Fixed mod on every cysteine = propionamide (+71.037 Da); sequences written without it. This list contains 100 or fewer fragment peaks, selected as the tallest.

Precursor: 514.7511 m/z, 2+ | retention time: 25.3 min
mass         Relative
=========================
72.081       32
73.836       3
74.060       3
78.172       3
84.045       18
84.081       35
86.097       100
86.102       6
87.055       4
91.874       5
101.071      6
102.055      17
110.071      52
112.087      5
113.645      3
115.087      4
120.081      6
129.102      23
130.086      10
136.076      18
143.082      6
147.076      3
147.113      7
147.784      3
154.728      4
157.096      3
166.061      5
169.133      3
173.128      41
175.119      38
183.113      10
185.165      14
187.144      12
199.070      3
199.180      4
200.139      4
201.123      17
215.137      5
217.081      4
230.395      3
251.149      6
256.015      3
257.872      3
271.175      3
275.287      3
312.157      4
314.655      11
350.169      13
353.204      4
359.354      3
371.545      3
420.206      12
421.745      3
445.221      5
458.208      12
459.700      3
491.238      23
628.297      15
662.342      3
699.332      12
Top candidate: LSEAHAACR
ID confidence: high, 99%
Formula: C41H69N15O14S
Theoretical neutral mass: 1027.4869 Da
Error: +0.7 ppm
Intensity explained: 61%
Termini: one end was not made by the enzyme
Stretches of unproven order: A7-C8
Matched peaks: {"175.119": "y(1)", "420.206": "y(3)", "491.238": "y(4)", "628.297": "y(5)", "314.655": "y(5)^2", "699.332": "y(6)", "350.169": "y(6)^2", "458.208": "y(8)^2", "201.123": "b(2)", "183.113": "b(2)-H2O", "312.157": "b(3)-H2O", "173.128": "a(2)", "115.087": "AA-CO internal", "143.082": "AA internal", "199.070": "SE-H2O internal", "217.081": "SE internal", "84.045": "Imm-E-H2O", "86.097": "Imm-L/I", "102.055": "Imm-E", "110.071": "Imm-H", "112.087": "Imm-R-NH3"}

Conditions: Sample organism: Homo sapiens. Sample details: material: brain tissue, Brodmann area 39; extract: sarkosyl-insoluble fraction; clinical group: progressive supranuclear palsy. Enzymatic digestion was performed using trypsin. Tandem mass spectra were obtained on Q Exactive HF by means of HCD fragmentation.